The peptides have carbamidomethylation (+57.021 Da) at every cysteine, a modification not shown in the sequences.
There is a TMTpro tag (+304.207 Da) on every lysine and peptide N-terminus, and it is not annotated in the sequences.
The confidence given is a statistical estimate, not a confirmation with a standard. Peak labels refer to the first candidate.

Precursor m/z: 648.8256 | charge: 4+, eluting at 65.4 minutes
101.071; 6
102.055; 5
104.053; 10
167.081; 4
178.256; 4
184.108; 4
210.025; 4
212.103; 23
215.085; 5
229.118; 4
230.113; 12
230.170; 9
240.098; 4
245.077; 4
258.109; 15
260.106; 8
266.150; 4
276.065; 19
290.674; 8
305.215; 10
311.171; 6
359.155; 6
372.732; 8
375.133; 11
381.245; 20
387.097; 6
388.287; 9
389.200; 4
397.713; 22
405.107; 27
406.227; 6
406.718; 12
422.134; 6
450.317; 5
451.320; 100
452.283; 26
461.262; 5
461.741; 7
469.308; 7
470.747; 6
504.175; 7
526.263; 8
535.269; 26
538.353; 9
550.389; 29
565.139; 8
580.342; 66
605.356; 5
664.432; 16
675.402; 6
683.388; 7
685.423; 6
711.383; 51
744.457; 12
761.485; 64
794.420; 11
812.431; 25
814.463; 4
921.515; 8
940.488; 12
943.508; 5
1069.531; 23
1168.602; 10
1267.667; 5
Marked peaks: 451.320 y1, 550.389 y2, 664.432 y3, 761.485 y4, 381.245 y4 2+, 921.515 y5, 461.262 y5 2+, 452.283 b1, 580.342 b2, 711.383 b3, 812.431 b4, 940.488 b5, 1069.531 b6, 1168.602 b7, 1267.667 b8, 744.457 y4-NH3, 372.732 y4-NH3 2+, 794.420 b4-H2O, 683.388 a3, 184.108 int PN-CO, 212.103 int PN, 229.118 int EV, 230.113 int TQ, 240.098 int QE-H2O, 245.077 int DE, 258.109 int QE, 260.106 int QM, 276.065 int CD, 311.171 int PNV, 359.155 int TQE, 375.133 int VCD, 387.097 int CDE-H2O, 405.107 int CDE, 504.175 int VCDE, 565.139 int CDEC, 101.071 Imm-Q, 102.055 Imm-E, 104.053 Imm-M, 305.215 intact tag
Hits:
1. FQMTQEVVCDECPNVK (prob. 99%)
Calculated monoisotopic mass: 2591.2679 Da
Precursor error: +2.1 ppm
Cleavages seen: 13 of 15
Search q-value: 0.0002
Protein: DnaJ homolog subfamily B member 11 (Dnajb11, Q99KV1)
Organism: Mus musculus

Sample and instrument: Sample species: Mus musculus. Conditions of this sample: material: heart. Proteins were proteolysed with trypsin. Peptides were fragmented with HCD and the spectra were recorded on Orbitrap Fusion Lumos.